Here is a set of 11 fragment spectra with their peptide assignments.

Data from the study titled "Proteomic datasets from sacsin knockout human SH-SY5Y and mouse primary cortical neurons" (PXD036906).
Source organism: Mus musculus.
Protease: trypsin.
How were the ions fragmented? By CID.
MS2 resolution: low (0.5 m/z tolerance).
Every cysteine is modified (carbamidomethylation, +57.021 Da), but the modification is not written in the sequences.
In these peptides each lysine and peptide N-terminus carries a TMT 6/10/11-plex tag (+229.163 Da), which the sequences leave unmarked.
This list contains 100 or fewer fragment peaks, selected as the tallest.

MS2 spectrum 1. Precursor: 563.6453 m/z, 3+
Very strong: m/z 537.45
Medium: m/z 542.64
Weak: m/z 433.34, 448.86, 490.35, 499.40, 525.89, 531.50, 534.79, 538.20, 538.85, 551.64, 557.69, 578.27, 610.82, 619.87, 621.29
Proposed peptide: TEAHVETASTGK (confidence 0.90)
Assigned peaks: 433.34 = y2 | 534.79 = b8^2 | 621.29 = y4

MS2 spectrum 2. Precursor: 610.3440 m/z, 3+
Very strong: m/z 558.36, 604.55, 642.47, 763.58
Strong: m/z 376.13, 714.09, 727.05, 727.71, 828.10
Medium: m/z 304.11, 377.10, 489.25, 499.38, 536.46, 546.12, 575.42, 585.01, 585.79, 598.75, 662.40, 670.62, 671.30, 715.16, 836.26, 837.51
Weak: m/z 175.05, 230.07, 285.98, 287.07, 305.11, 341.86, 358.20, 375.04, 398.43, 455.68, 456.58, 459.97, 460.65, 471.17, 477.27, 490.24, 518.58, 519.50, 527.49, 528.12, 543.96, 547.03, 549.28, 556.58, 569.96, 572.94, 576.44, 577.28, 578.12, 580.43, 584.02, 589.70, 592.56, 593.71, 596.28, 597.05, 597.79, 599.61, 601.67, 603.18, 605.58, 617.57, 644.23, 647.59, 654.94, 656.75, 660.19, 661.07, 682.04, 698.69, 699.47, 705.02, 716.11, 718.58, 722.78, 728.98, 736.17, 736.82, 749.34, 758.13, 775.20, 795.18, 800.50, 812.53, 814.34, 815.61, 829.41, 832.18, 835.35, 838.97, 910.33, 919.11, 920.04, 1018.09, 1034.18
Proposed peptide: QLQDKPDLEER (confidence 0.99)
Assigned peaks: 175.05 = y1 | 285.98 = y2-H2O | 304.11 = y2 | 358.20 = b1 | 471.17 = b2 | 528.12 = y4-H2O | 536.46 = b5^2 | 546.12 = y4 | 547.03 = y4 13C | 558.36 = y7^2 | 585.01 = b6^2 | 604.55 = p-H2O^3 | 642.47 = b7^2 | 671.30 = y9-NH3^2 or y9-H2O^2 | 714.09 = b4 | 715.16 = b4 13C | 758.13 = y6 | 763.58 = b9^2 | 828.10 = b10^2

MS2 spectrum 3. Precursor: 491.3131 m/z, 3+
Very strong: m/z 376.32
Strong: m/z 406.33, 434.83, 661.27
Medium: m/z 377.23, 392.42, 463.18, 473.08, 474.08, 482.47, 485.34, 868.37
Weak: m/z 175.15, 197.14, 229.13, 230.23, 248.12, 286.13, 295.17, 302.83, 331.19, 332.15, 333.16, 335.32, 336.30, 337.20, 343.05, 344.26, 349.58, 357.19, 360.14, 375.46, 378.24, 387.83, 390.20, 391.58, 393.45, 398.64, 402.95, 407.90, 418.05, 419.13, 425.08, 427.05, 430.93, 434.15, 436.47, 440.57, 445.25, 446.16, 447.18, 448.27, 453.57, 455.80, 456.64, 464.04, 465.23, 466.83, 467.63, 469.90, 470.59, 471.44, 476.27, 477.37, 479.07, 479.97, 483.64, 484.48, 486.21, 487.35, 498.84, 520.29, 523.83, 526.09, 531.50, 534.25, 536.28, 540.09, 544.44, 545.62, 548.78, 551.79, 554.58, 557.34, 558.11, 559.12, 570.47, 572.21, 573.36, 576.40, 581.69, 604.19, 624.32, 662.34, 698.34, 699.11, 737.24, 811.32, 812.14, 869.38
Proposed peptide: LLQNIGIDK (confidence 0.99)
Assigned peaks: 331.19 = y4^2 | 376.32 = y1 | 377.23 = y1 13C | 387.83 = y5^2 | 406.33 = b5^2 | 434.83 = b6^2 | 473.08 = y2-H2O | 474.08 = y2-NH3 | 482.47 = b7-H2O^2 | 485.34 = p-H2O^3 | 548.78 = b8^2 | 604.19 = y3 | 661.27 = y4 | 662.34 = y4 13C | 698.34 = b4 | 811.32 = b5 | 812.14 = b5 13C | 868.37 = b6 | 869.38 = b6 13C

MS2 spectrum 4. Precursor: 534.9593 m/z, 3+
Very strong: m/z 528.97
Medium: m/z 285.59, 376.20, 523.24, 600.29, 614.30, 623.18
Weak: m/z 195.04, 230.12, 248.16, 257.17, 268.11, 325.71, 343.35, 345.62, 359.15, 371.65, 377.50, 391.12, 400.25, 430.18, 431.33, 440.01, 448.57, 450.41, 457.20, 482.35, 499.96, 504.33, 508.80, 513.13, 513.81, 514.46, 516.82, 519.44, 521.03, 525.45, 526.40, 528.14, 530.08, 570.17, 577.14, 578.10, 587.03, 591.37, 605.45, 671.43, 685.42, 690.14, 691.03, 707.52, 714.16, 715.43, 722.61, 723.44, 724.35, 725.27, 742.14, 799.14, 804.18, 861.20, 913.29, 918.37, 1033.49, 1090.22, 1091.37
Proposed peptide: EAFLNGGDGHK (confidence 0.99)
Assigned peaks: 257.17 = y2^2 | 285.59 = y3^2 | 371.65 = y5^2 | 376.20 = y1 | 400.25 = y6^2 | 431.33 = b6^2 | 457.20 = y7^2 | 513.13 = y2 | 513.81 = y8^2 | 528.97 = p-H2O^3 | 570.17 = y3 | 577.14 = b3 | 578.10 = b3 13C | 614.30 = b10^2 | 623.18 = y10^2 | 690.14 = b4 | 691.03 = b4 13C | 799.14 = y6 | 804.18 = b5 | 918.37 = b7 | 1033.49 = b8 | 1090.22 = b9 | 1091.37 = b9 13C

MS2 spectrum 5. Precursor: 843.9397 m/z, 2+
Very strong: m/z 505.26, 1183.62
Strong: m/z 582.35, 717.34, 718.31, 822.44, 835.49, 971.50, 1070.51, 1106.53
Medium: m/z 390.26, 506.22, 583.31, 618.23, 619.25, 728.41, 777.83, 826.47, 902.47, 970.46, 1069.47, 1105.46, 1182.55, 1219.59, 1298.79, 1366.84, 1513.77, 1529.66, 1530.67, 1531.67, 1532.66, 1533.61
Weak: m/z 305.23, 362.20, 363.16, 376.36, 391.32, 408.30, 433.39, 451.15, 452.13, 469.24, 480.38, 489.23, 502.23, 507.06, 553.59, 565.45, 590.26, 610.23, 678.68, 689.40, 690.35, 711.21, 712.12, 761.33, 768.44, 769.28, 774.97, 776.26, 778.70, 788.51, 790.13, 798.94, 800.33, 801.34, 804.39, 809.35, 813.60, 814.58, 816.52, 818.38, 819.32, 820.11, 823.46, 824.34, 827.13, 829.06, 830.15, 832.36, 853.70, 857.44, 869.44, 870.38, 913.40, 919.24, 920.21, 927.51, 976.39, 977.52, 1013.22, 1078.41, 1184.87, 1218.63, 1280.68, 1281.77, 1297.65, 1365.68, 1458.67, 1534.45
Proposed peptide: CDLVTTGELFFR (confidence 0.99)
Assigned peaks: 362.20 = a1 | 390.26 = b1 | 391.32 = b1 13C | 452.13 = y3-NH3 | 469.24 = y3 | 505.26 = b2 | 506.22 = b2 13C | 582.35 = y4 | 590.26 = a3 | 618.23 = b3 | 689.40 = a4 | 711.21 = y5 | 717.34 = b4 | 768.44 = y6 | 800.33 = b5-H2O | 818.38 = b5 | 869.44 = y7 | 970.46 = y8 | 976.39 = b7 | 1069.47 = y9 | 1105.46 = b8 | 1182.55 = y10 | 1218.63 = b9 | 1280.68 = y11-NH3 | 1281.77 = y11-NH3 13C | 1297.65 = y11 | 1365.68 = b10

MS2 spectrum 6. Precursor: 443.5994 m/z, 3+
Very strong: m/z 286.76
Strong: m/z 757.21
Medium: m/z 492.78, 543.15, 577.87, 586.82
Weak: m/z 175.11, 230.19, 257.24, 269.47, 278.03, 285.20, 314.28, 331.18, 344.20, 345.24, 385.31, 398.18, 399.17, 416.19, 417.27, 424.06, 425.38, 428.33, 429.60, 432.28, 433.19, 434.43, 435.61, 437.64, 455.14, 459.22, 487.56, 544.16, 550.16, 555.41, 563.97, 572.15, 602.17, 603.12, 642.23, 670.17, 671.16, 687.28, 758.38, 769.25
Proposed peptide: DVVVDIQRR (confidence 0.99)
Assigned peaks: 175.11 = y1 | 286.76 = y4^2 | 344.20 = y5^2 | 345.24 = b1 | 416.19 = a2 | 437.64 = p-H2O^3 | 459.22 = y3 | 492.78 = y8^2 | 543.15 = b3 | 544.16 = b3 13C | 577.87 = b8^2 | 642.23 = b4 | 757.21 = b5 | 758.38 = b5 13C

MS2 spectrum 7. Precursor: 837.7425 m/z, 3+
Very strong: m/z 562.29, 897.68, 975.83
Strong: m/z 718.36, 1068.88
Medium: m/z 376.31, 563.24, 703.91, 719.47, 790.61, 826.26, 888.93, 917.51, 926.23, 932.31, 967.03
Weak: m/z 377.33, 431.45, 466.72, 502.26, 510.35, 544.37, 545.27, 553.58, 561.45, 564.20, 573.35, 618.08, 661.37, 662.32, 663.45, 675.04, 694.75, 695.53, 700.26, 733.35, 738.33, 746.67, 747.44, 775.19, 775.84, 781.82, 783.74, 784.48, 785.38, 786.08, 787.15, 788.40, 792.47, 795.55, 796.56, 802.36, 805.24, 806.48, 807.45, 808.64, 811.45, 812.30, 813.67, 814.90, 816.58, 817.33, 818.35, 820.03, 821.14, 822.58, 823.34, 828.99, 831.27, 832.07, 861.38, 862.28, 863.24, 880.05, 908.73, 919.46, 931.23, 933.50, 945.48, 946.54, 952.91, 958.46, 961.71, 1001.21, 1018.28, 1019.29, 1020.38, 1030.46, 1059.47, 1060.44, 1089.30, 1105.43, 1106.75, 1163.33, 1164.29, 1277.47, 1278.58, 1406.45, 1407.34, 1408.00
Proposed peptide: GSQCQAASSGNECNLGVWK (confidence 0.99)
Assigned peaks: 376.31 = y1 | 377.33 = y1 13C | 562.29 = y2 | 563.24 = y2 13C | 661.37 = y3 | 675.04 = y9^2 | 718.36 = y4 | 719.47 = y4 13C | 790.61 = y12^2 | 826.26 = y13^2 | 861.38 = b6 or y14^2 | 897.68 = b15^2 | 926.23 = b16^2 | 932.31 = b7 | 933.50 = b7 13C | 945.48 = y6 | 946.54 = y6 13C | 975.83 = b17^2 | 1019.29 = b8 | 1020.38 = b8 13C | 1068.88 = b18^2 | 1105.43 = y7 | 1277.47 = b11 | 1278.58 = b11 13C | 1406.45 = b12 | 1407.34 = b12 13C

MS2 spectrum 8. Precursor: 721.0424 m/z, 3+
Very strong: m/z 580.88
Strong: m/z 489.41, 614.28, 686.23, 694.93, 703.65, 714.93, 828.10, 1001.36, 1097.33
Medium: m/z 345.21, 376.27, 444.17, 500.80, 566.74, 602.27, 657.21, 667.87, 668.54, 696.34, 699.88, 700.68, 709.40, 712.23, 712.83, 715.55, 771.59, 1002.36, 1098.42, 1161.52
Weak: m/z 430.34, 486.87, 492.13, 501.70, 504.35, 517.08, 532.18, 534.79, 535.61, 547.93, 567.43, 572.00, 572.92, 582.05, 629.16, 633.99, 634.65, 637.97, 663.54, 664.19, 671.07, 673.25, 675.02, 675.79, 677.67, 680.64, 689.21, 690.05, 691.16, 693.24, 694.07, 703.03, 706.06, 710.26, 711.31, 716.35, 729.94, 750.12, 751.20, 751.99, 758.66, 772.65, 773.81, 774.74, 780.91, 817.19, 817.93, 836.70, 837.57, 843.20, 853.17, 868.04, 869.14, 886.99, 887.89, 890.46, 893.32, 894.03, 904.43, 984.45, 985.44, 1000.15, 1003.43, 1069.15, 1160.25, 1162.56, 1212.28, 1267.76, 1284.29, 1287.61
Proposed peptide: DSGTCHLCPSNTILK (confidence 0.99)
Assigned peaks: 345.21 = b1 | 376.27 = y1 | 444.17 = b6^2 | 489.41 = y2 | 500.80 = b7^2 | 580.88 = b8^2 | 602.27 = y3 | 637.97 = y9^2 | 703.65 = y4 | 714.93 = p-H2O^3 | 729.94 = b11^2 | 750.12 = b5 | 771.59 = b12-H2O^2 | 828.10 = b13-H2O^2 or y12-H2O^2 | 893.32 = b14^2 | 1001.36 = y7 | 1002.36 = y7 13C | 1161.52 = y8 | 1162.56 = y8 13C

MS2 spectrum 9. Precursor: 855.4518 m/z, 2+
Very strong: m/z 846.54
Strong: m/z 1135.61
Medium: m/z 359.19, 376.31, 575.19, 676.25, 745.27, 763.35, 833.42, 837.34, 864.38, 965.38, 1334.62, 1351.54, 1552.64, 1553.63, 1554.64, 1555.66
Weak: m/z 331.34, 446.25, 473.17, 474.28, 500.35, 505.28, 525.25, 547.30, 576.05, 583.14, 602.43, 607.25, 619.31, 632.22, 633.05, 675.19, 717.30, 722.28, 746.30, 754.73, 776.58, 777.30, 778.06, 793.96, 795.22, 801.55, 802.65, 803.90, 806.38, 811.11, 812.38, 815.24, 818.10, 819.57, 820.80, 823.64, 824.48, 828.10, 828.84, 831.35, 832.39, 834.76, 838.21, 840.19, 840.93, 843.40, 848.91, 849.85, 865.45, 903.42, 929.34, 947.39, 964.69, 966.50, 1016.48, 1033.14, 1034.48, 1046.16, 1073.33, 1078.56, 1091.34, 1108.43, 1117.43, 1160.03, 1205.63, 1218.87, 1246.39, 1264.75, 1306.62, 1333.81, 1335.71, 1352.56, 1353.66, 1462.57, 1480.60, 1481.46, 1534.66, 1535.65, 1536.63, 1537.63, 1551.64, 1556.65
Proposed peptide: ESEGLTTSGNEK (confidence 0.99)
Assigned peaks: 331.34 = a1 | 359.19 = b1 | 376.31 = y1 | 446.25 = b2 | 505.28 = y2 | 547.30 = a3 | 575.19 = b3 | 576.05 = b3 13C | 619.31 = y3 | 632.22 = b4 | 633.05 = b4 13C | 676.25 = y4 | 717.30 = a5 | 745.27 = b5 | 763.35 = y5 | 846.54 = p-H2O^2 | 864.38 = y6 | 865.45 = y6 13C | 929.34 = b7-H2O | 947.39 = b7 | 965.38 = y7 | 966.50 = y7 13C | 1016.48 = b8-H2O | 1034.48 = b8 | 1073.33 = b9-H2O | 1078.56 = y8 | 1135.61 = y9 | 1205.63 = b10 | 1264.75 = y10 | 1306.62 = a11 | 1334.62 = b11 | 1335.71 = b11 13C | 1351.54 = y11 | 1352.56 = y11 13C

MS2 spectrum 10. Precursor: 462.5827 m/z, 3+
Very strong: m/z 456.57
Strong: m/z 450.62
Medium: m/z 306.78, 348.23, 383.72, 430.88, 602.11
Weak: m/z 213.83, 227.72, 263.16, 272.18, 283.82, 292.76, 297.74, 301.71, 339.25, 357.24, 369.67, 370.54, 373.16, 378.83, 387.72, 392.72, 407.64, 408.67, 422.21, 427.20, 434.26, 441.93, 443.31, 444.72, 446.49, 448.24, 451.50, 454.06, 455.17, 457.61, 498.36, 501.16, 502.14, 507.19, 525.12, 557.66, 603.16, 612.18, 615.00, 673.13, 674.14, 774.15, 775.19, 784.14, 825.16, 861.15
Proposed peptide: SHASTATQTPR (confidence 0.99)
Assigned peaks: 263.16 = b3^2 | 272.18 = y2 | 306.78 = b4^2 | 348.23 = b5-H2O^2 | 373.16 = y3 | 383.72 = b6-H2O^2 | 392.72 = b6^2 | 430.88 = y8^2 | 443.31 = b7^2 | 454.06 = b2 | 455.17 = b2 13C | 456.57 = p-H2O^3 | 501.16 = y4 | 502.14 = y4 13C | 525.12 = b3 | 557.66 = b9^2 | 602.11 = y5 | 603.16 = y5 13C | 673.13 = y6 | 674.14 = y6 13C | 774.15 = y7 | 775.19 = y7 13C | 861.15 = y8

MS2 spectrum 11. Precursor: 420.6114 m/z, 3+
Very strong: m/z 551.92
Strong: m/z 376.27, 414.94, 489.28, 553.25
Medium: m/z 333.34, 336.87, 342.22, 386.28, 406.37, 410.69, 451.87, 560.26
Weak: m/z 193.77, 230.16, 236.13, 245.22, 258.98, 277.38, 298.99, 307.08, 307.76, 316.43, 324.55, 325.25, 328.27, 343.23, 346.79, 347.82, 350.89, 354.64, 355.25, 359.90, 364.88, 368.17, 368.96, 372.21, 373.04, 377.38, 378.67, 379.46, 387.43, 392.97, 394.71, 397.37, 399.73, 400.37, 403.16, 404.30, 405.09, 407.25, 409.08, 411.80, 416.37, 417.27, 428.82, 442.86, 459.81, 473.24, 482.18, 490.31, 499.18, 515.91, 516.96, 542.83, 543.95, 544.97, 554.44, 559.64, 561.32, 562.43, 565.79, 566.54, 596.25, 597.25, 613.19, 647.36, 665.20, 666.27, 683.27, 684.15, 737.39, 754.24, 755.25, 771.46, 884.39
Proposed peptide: RLNSALK (confidence 0.95)
Assigned peaks: 350.89 = b4^2 | 376.27 = y1 | 377.38 = y1 13C | 386.28 = b1 or b5^2 | 414.94 = p-H2O^3 | 442.86 = b6^2 | 489.28 = y2 | 490.31 = y2 13C | 560.26 = y3 | 561.32 = y3 13C | 647.36 = y4 | 771.46 = b5